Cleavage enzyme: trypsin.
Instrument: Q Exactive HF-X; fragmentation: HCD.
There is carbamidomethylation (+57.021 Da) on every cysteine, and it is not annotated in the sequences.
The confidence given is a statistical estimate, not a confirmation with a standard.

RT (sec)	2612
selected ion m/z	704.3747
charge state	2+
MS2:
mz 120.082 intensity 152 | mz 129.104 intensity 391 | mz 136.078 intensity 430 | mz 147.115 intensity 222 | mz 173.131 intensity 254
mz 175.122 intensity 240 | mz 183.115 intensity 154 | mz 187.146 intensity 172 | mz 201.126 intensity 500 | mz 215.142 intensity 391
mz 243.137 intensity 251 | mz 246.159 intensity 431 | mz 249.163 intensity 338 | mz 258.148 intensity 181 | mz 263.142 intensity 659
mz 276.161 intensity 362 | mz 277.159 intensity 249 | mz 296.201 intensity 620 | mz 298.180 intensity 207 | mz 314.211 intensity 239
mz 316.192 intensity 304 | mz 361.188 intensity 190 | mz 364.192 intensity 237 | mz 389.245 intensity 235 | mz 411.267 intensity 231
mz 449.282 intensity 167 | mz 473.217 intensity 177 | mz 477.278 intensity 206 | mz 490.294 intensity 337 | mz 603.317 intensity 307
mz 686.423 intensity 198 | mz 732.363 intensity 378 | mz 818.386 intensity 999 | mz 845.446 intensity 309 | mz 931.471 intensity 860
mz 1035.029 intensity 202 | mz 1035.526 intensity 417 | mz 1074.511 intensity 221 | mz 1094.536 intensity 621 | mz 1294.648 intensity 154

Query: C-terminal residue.
Arginine (R).

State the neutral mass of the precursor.
(m/z − 1.00728) × 2 = 1406.735 Da.

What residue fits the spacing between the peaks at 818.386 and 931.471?
They sit 113.085 apart, and that matches leucine or isoleucine (L/I) (residue mass 113.084).

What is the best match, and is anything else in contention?
1) ISLYINNQTDAR | 99%

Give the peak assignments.
imm. Y = 136.078, a2+ = 173.131, y1+ = 175.122, b2-H2O+ = 183.115, b2+ = 201.126, y2+ = 246.159, internal LY-CO = 249.163, internal LY = 277.159, b3-H2O+ = 296.201, b3+ = 314.211, y3+ = 361.188, internal SLY = 364.192, a4+ = 449.282, b4+ = 477.278, y7+ = 818.386, y8+ = 931.471, y9+ = 1094.536, y11+ = 1294.648

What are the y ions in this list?
y1, y2, y3, y7, y8, y9 and y11.

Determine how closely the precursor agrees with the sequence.
A theoretical m/z of 704.3650 puts the error at +13.8 ppm.

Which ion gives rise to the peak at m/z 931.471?
The peak at m/z 931.471 comes from y8+, that is, the last 8 residues (INNQTDAR), charge 1+.

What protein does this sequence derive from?
SNF2 helicase associated domain-containing protein (RAK27_05720, A0AAW9JRB4, Carnobacterium maltaromaticum), residues 290 to 301.